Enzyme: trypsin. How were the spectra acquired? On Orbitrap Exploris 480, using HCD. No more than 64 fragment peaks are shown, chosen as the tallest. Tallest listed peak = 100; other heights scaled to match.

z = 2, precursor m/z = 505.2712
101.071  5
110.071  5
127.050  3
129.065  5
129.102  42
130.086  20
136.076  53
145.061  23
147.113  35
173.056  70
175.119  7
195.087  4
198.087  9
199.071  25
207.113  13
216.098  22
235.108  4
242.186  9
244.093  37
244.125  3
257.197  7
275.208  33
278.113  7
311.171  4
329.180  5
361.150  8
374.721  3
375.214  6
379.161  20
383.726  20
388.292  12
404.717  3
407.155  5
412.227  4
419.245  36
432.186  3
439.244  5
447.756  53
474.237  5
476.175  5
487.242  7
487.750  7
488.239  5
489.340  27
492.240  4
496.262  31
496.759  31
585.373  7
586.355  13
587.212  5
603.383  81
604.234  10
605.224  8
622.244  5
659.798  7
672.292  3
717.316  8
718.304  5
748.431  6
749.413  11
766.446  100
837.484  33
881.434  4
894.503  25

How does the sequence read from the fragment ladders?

A precursor at m/z 505.2712 with charge 2+ means a neutral mass of 1008.528 Da.

From a start of water plus a proton (19.018), the y ions read from the C-terminal end:
y1 147.113: +128.095 = K
y2 275.208: +128.095 = K
y3 388.292: +113.084 = L/I
y4 489.340: +101.048 = T
y5 603.383: +114.043 = N
y6 766.446: +163.063 = Y
y7 837.484: +71.038 = A
y8 894.503: +57.019 = G
From: last y ion; to: whole peptide (MH+); difference: 115.03 = a gap consistent with D

Reading from the N-terminal end, the b series starts at a proton (1.007):
b2 173.056: +172.049 = perhaps D + G (order unknown)
b3 244.093: +71.037 = A
b4 407.155: +163.062 = Y
b6 622.244: +215.089 = perhaps N + T, or Q + S (order unknown)
The whole peptide (MH+ - H2O) lies 369.28 above the last b ion, matching a gap of unknown composition

Sequence with mass gaps: (115.03 Da)GAYNTLKK. Leu and Ile weigh the same, so both are written L.

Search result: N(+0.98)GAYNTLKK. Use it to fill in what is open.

115.03 Da is N(+0.98), whose residues add up to 115.027.
Its calculated mass is 1008.524 Da, and the precursor gives 1008.528.

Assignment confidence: confident
Peak annotations: 147.113 -> y_1 +K | 275.208 -> y_2 +K | 388.292 -> y_3 +L | 489.340 -> y_4 +T | 603.383 -> y_5 +N | 766.446 -> y_6 +Y | 383.726 -> y_6++ | 837.484 -> y_7 +A | 419.245 -> y_7++ | 894.503 -> y_8 +G | 447.756 -> y_8++ | 173.056 -> b_2 +N(+0.98)G | 244.093 -> b_3 +A | 407.155 -> b_4 +Y | 622.244 -> b_6 +NT | 129.102 -> y_1-H2O | 130.086 -> y_1-NH3 | 257.197 -> y_2-H2O | 585.373 -> y_5-H2O | 586.355 -> y_5-NH3 | 748.431 -> y_6-H2O | 749.413 -> y_6-NH3 | 374.721 -> y_6-H2O++ | 375.214 -> y_6-NH3++ | 439.244 -> y_8-NH3++ | 604.234 -> b_6-H2O | 605.224 -> b_6-NH3 | 717.316 -> b_7-H2O | 718.304 -> b_7-NH3 | 145.061 -> a_2 | 216.098 -> a_3 | 379.161 -> a_4 | 496.262 -> precursor-H2O++ | 496.759 -> precursor-NH3++ | 101.071 -> int GA-CO | 129.065 -> int GA | 207.113 -> int AY-CO | 235.108 -> int AY | 242.186 -> int LK | 278.113 -> int YN | 311.171 -> int NTL-H2O | 329.180 -> int NTL | 136.076 -> immonium Y